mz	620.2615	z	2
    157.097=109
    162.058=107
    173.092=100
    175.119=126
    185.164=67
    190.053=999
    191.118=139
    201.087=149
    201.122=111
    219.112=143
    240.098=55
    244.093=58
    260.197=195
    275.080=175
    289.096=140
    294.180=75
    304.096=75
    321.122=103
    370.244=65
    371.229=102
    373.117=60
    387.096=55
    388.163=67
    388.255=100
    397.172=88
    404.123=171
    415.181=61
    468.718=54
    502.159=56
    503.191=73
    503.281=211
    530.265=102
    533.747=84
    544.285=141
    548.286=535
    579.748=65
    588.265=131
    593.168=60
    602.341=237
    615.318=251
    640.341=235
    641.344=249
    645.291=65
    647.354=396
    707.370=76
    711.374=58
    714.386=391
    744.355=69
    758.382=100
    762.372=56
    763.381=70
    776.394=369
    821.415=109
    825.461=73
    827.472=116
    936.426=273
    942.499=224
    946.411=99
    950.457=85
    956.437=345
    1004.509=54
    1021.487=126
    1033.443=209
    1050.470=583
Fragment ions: {"a1": 162.06, "b1": 190.05, "b2-CH4SO": 240.10, "y2": 260.20, "internal-NC[Carbamidomethyl]": 275.08, "internal-C[Carbamidomethyl]Q": 289.10, "b2": 304.10, "y3-H2O": 370.24, "y3-NH3": 371.23, "internal-VC[Carbamidomethyl]Q": 388.16, "y3": 388.26, "internal-NC[Carbamidomethyl]E": 404.12, "y7++": 468.72, "internal-NC[Carbamidomethyl]EV": 503.19, "y4": 548.29, "precursor-CH4SO++": 588.27, "b4": 593.17, "y5": 647.35, "y6-H2O": 758.38, "y6": 776.39, "y7": 936.43, "y8-NH3": 1033.44, "y8": 1050.47}
Best hit: [Acetyl]-M[Oxidation]NC[Carbamidomethyl]EVC[Carbamidomethyl]QLK
Estimated confidence: 0.99
Not ruled out: none
Modifications: acetylation on the N-terminus, oxidation on M1, carbamidomethylation on C3 and carbamidomethylation on C6; Formula: C48H82N14O18S3; Theoretical neutral mass: 1238.5094 Da; Precursor mass error: -0.7 ppm; Explained intensity: 50%; Bond coverage: 7 of 8; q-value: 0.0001

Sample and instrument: Taxonomy: Nicotiana benthamiana. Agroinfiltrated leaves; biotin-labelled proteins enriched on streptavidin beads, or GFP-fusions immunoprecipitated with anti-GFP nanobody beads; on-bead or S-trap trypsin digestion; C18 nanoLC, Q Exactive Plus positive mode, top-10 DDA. Sample conditions: material: leaf; treatment: biotin labelling; extract: streptavidin enrichment of biotinylated proteins. Protease: trypsin. Tandem mass spectra were obtained by HCD.